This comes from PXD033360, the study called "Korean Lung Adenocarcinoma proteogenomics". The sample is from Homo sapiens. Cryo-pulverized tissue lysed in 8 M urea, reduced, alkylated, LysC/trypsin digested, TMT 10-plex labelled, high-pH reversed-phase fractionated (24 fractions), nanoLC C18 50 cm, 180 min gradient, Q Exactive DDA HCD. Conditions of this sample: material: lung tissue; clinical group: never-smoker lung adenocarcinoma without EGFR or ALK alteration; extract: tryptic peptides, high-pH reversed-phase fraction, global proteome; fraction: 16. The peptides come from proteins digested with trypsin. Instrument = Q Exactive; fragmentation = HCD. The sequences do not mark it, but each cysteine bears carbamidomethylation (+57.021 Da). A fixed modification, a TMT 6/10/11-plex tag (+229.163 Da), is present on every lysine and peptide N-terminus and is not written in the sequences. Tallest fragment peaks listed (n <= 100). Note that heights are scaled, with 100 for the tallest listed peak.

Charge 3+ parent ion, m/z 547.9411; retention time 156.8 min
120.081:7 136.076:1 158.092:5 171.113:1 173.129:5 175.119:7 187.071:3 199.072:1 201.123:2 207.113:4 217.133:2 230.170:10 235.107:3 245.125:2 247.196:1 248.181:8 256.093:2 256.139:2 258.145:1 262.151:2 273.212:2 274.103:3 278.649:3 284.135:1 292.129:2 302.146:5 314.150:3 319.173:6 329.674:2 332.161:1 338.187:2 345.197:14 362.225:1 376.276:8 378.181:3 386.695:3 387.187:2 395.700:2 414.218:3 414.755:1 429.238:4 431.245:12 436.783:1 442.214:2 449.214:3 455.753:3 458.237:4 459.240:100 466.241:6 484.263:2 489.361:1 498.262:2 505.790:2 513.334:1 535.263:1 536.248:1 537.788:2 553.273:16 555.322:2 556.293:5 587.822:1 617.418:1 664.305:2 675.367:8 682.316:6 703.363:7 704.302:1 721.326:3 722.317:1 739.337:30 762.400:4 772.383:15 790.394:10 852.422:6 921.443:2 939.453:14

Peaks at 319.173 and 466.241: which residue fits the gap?
Gap: 147.068 | Match: phenylalanine (F) | Residue mass: 147.068

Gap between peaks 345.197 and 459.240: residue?
Difference 114.043, in line with asparagine (N) (residue mass 114.043).

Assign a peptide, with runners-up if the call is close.
* DNPFSLGESFGSR | almost certain

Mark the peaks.
120.081 = Imm-F | 158.092 = y1-NH3+ | 171.113 = internal-LG | 173.129 = internal-SL-CO | 175.119 = y1+ | 187.071 = internal-GE | 201.123 = internal-SL | 207.113 = internal-FS-CO | 230.170 = whole tag | 235.107 = internal-FS | 245.125 = y2-NH3+ | 256.093 = internal-GES-H2O | 258.145 = internal-SLG | 262.151 = y2+ | 274.103 = internal-GES | 292.129 = internal-SFG | 302.146 = y3-NH3+ | 314.150 = internal-PFS-H2O | 319.173 = y3+ | 332.161 = internal-PFS | 345.197 = b1+ | 387.187 = internal-SLGE | 431.245 = a2+ | 442.214 = b2-NH3+ | 449.214 = y4-NH3+ | 459.240 = b2+ | 466.241 = y4+ | 535.263 = y5-H2O+ | 536.248 = y5-NH3+ | 553.273 = y5+ | 556.293 = b3+ | 664.305 = y6-H2O+ | 675.367 = a4+ | 682.316 = y6+ | 703.363 = b4+ | 721.326 = y7-H2O+ | 722.317 = y7-NH3+ | 739.337 = y7+ | 762.400 = a5+ | 772.383 = b5-H2O+ | 790.394 = b5+ | 852.422 = y8+ | 921.443 = y9-H2O+ | 939.453 = y9+

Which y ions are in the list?
y1, y2, y3, y4, y5, y6, y7, y8 and y9.

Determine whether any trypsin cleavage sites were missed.
There are none.